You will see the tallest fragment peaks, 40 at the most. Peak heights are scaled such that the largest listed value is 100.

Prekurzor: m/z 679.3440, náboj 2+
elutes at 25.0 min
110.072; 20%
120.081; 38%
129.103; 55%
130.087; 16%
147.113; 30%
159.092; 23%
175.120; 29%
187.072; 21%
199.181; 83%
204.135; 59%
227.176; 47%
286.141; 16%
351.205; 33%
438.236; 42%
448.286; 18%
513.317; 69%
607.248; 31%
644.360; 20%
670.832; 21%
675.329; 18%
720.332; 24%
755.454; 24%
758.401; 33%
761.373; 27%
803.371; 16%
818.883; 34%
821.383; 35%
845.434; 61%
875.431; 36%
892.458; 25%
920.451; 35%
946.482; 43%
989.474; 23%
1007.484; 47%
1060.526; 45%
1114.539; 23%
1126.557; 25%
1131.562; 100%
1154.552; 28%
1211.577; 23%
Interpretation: RGDYDLTVSFGK
Est. probability: 0.99
Competing matches: none
Bonds covered: 7 of 11; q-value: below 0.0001; Protein match: Glycosyl transferase, group 1 family protein (DVU_2635, Q728G8); Position in protein: 81-92; Organism: Nitratidesulfovibrio vulgaris; Precursor neutral mass: 1356.673 Da
Identified fragments:
110.072; 20% (unknown)
120.081; 38% (imm. F)
129.103; 55% (y1-H2O)
130.087; 16% (y1-NH3)
147.113; 30% (y1)
159.092; 23% (unknown)
175.120; 29% (unknown)
187.072; 21% (unknown)
199.181; 83% (unknown)
204.135; 59% (y2)
227.176; 47% (unknown)
286.141; 16% (unknown)
351.205; 33% (y3)
438.236; 42% (y4)
448.286; 18% (unknown)
513.317; 69% (unknown)
607.248; 31% (b5)
644.360; 20% (unknown)
670.832; 21% (precursor-NH3(2+))
675.329; 18% (unknown)
720.332; 24% (b6)
755.454; 24% (unknown)
758.401; 33% (unknown)
761.373; 27% (unknown)
803.371; 16% (b7-H2O)
818.883; 34% (unknown)
821.383; 35% (b7)
845.434; 61% (unknown)
875.431; 36% (unknown)
892.458; 25% (a8)
920.451; 35% (b8)
946.482; 43% (unknown)
989.474; 23% (b9-H2O)
1007.484; 47% (b9)
1060.526; 45% (unknown)
1114.539; 23% (unknown)
1126.557; 25% (a10)
1131.562; 100% (unknown)
1154.552; 28% (b10)
1211.577; 23% (b11)

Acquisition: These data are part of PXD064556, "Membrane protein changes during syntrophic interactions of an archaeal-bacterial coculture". The study covers Nitratidesulfovibrio vulgaris str. Hildenborough and Methanococcus maripaludis S2. Conditions of this sample: material: whole cells; medium: CCMA medium, anaerobic, 37 °C; time: stationary phase. Protein digestion was performed with trypsin. How were the spectra acquired? On Orbitrap Exploris 480, using HCD.